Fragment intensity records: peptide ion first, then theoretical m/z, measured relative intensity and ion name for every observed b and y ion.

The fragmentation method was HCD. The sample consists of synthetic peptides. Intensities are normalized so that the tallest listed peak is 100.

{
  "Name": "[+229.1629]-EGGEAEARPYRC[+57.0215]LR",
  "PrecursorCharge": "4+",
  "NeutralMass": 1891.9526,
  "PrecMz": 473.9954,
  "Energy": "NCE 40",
  "peakList": [[175.119,32,"y1"],[288.203,7,"y2"],[288.822,2,"y6^3"],[302.671,2,"y4^2"],[340.855,1,"y7^3"],[359.213,22,"b1"],[364.535,59,"y8^3"],[384.203,3,"y5^2"],[407.549,1,"y9^3"],[416.234,31,"b2"],[431.228,21,"y10^3"],[432.729,41,"y6^2"],[448.234,16,"y3"],[473.256,81,"b3"],[474.242,58,"y11^3"],[482.583,4,"b11^3"],[493.249,3,"y12^3"],[512.256,11,"y13^3"],[515.262,4,"b8^2"],[535.926,1,"b12^3"],[546.298,6,"y8^2"],[563.788,1,"b9^2"],[573.621,1,"b13^3"],[602.298,100,"b4"],[610.819,3,"y9^2"],[646.338,8,"y10^2"],[673.335,21,"b5"],[710.859,2,"y11^2"],[723.370,1,"b11^2"],[739.370,4,"y12^2"],[767.881,13,"y13^2"],[802.378,15,"b6"],[803.386,5,"b12^2"],[864.451,3,"y6"],[873.415,3,"b7"],[1029.516,2,"b8"]]
}

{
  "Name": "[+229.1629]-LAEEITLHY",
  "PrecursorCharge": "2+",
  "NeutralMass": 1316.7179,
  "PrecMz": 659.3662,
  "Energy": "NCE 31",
  "peakList": [[319.140,69,"y2"],[343.254,5,"b1"],[414.291,4,"b2"],[432.224,8,"y3"],[533.272,4,"y4"],[543.334,10,"b3"],[568.829,24,"b8^2"],[646.356,3,"y5"],[672.377,41,"b4"],[775.398,1,"y6"],[785.461,41,"b5"],[886.508,100,"b6"],[975.478,2,"y8"],[999.592,77,"b7"]]
}

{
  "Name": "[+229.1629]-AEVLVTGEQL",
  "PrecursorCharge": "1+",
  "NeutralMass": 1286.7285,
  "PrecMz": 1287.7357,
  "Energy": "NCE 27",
  "peakList": [[260.160,3,"y2"],[301.207,9,"b1"],[430.250,25,"b2"],[529.318,45,"b3"],[547.272,5,"y5"],[642.402,77,"b4"],[646.341,4,"y6"],[741.471,100,"b5"],[759.425,2,"y7"],[842.518,38,"b6"],[858.493,1,"y8"],[899.540,9,"b7"],[1028.583,22,"b8"],[1156.641,9,"b9"]]
}

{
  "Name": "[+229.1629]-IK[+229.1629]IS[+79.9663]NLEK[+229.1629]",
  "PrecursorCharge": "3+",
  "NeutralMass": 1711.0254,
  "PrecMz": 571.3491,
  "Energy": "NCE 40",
  "peakList": [[343.254,96,"b1"],[350.760,59,"b2^2"],[376.276,100,"y1"],[407.302,19,"b3^2"],[505.318,45,"y2"],[618.402,24,"y3"],[700.512,8,"b2"],[732.445,19,"y4"]]
}

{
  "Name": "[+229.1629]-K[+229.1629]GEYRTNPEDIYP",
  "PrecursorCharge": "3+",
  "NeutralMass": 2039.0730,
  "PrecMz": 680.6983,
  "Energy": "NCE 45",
  "peakList": [[116.071,100,"y1"],[279.134,17,"y2"],[294.218,2,"b1^2"],[322.728,2,"b2^2"],[387.250,10,"b3^2"],[468.781,4,"b4^2"],[546.832,5,"b5^2"],[587.428,7,"b1"],[597.356,4,"b6^2"],[644.450,2,"b2"],[654.377,10,"b7^2"],[702.904,3,"b8^2"],[767.425,17,"b9^2"],[773.492,10,"b3"],[824.938,85,"b10^2"],[936.555,2,"b4"]]
}

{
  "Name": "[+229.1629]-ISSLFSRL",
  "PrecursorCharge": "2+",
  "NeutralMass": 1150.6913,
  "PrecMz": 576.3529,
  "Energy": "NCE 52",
  "peakList": [[132.102,4,"y1"],[288.203,6,"y2"],[343.254,40,"b1"],[375.235,6,"y3"],[430.286,52,"b2"],[517.318,100,"b3"],[522.303,8,"y4"],[630.402,29,"b4"],[635.388,2,"y5"],[722.420,1,"y6"],[777.471,4,"b5"],[809.452,6,"y7"]]
}

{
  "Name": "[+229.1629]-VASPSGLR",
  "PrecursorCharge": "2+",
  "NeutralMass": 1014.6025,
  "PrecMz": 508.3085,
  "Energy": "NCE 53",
  "peakList": [[175.119,100,"y1"],[288.203,6,"y2"],[329.239,66,"b1"],[345.224,8,"y3"],[400.276,66,"b2"],[432.257,4,"y4"],[487.308,75,"b3"],[529.309,11,"y5"],[616.341,4,"y6"],[671.393,9,"b5"],[687.378,7,"y7"],[728.414,5,"b6"]]
}

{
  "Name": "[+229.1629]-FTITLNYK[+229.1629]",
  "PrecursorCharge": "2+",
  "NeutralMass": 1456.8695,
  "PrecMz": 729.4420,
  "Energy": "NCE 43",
  "peakList": [[376.276,50,"y1"],[377.239,85,"b1"],[434.260,22,"y5^2"],[478.286,100,"b2"],[539.339,40,"y2"],[591.370,46,"b3"],[653.382,31,"y3"],[692.418,56,"b4"],[766.466,18,"y4"],[805.502,14,"b5"],[867.514,18,"y5"],[919.545,16,"b6"],[980.598,7,"y6"],[1081.646,6,"y7"]]
}